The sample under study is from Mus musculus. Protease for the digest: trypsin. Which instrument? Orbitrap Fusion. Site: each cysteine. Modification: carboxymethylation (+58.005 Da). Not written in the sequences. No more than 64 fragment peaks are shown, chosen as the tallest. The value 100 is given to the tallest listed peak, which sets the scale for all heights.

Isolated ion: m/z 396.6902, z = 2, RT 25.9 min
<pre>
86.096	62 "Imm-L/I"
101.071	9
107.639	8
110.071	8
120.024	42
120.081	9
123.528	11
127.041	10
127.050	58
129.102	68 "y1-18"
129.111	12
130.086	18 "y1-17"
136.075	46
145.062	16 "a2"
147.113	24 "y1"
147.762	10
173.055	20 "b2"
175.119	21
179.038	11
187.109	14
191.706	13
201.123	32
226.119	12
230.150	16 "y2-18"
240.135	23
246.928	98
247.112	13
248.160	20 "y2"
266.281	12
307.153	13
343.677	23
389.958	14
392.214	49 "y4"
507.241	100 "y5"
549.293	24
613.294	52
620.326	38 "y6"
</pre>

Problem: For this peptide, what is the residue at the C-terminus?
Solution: Lysine (K).

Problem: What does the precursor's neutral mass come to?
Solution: Applying (m/z − 1.00728) × 2 yields 791.366 Da.

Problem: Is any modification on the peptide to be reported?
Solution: No modification to report.

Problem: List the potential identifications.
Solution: GDLDGSTK 98%

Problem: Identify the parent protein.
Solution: Fibulin-2 (Fbln2, P37889), residues 422 to 429.

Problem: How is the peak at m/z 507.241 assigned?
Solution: For m/z 507.241, the assignment is y5: the last 5 residues (DGSTK), charge 1+.

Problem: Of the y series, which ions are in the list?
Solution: y1, y2, y4, y5 and y6.